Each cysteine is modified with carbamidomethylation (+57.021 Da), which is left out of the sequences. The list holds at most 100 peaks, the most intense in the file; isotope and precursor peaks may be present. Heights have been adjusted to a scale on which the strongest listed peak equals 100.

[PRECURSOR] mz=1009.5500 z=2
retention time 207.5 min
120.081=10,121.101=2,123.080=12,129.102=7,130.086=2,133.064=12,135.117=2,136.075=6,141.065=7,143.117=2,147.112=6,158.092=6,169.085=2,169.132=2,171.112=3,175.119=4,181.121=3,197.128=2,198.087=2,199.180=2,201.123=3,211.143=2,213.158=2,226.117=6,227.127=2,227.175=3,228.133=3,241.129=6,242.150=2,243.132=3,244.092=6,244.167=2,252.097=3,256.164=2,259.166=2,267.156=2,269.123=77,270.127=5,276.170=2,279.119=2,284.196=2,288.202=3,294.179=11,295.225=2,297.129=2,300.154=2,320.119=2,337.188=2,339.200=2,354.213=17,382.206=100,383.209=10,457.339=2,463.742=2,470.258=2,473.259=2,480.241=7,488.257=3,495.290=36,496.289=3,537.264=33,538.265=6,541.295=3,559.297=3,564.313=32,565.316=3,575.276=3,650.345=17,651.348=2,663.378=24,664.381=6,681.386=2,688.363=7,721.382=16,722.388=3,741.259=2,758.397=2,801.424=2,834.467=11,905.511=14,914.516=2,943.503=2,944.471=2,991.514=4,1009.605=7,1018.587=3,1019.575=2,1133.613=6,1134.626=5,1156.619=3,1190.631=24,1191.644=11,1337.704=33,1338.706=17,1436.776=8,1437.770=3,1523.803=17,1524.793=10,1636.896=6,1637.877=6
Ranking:
- (carb)-PQILSVFGDIALAIGGEFK	almost certain, 99%
Mods: carbamylation on the N-terminus
Calculated mass: 2017.0884 Da
Source protein: Importin subunit beta-1 (KPNB1, Q14974)
Residues: 711-729
Marked peaks:
ion	m/z
F immonium	120.081
y1-H2O	129.102
y1-NH3	130.086
b1	141.065
internal IG-CO	143.117
y1	147.112
internal IG	171.112
internal IL-CO	199.180
internal LS	201.123
internal IL	227.175
internal IGG	228.133
a2	241.129
internal QI	242.150
internal GGE	244.092
b2-NH3	252.097
internal ALA	256.164
b2	269.123
b2+i	270.127
y2-H2O	276.170
y2	294.179
internal DIA	300.154
a3	354.213
b3	382.206
b3+i	383.209
y4	480.241
b4	495.290
b4+i	496.289
y5	537.264
y5+i	538.265
b5-H2O	564.313
b5-H2O+i	565.316
y6	650.345
y6+i	651.348
b6-H2O	663.378
b6-H2O+i	664.381
b6	681.386
y7	721.382
y7+i	722.388
y8	834.467
y9	905.511
y10	1018.587
y11	1133.613
y11+i	1134.626
y12	1190.631
y12+i	1191.644
y13	1337.704
y13+i	1338.706
y14	1436.776
y14+i	1437.770
y15	1523.803
y16	1636.896

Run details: Species sampled: Homo sapiens. Recorded for this sample: run type: fraction series; strain: HEK293; material: cells; dose: 1 mg peptide; fraction: 02. The peptides result from digestion with trypsin. Fragmentation mode: HCD.